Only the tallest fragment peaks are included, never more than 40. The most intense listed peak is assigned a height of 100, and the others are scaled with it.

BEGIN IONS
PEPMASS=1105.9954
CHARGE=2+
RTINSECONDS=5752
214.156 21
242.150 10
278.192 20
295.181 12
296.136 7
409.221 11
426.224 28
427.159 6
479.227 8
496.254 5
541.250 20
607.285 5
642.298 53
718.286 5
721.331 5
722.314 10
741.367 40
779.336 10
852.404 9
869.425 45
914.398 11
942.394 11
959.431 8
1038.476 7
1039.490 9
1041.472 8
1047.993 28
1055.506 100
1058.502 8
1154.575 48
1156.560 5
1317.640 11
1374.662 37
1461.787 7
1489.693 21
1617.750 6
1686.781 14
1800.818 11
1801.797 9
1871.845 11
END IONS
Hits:
#1 QIANS[Phospho]QDGYVWQVTDMNR[Label:13C(6)] (confidence 90%)
PTMs: phosphorylation on S5 and a heavy SILAC label on R18; Molecular formula: C84[13C]6H138N27O34PS; Matched intensity: 76%; Source protein: RNA-binding protein RO60 (RO60, P10155); Position in protein: 15-32; Neutral mass: 2209.976 Da; Order not shown by the fragments: Q1-I2, A3-S5, N17-R18
Labelled peaks:
214.156	a2
242.150	b2
295.181	y2
409.221	b4-H2O
426.224	y3
496.254	b5-H3PO4
541.250	y4
642.298	y5
741.367	y6
852.404	y7-NH3
869.425	y7
959.431	b9-H3PO4
1038.476	y8-NH3
1055.506	y8
1058.502	b10-H3PO4
1154.575	y9
1317.640	y10
1374.662	y11
1489.693	y12
1617.750	y13
1686.781	y14-H3PO4
1800.818	y15-H3PO4
1871.845	y16-H3PO4

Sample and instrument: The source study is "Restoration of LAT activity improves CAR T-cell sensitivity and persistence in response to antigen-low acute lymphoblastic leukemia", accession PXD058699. The material is from Homo sapiens. The sample: strain: Jurkat (CD22BBz CAR clone) co-incubated with NALM6; material: cells; time: 15 min co-incubation; extract: phosphopeptides (TiO2 and Fe-NTA enrichment); fraction: high pH fraction 11. The enzyme used for digestion was trypsin. Fragment spectra were generated by HCD and measured on Q Exactive HF-X.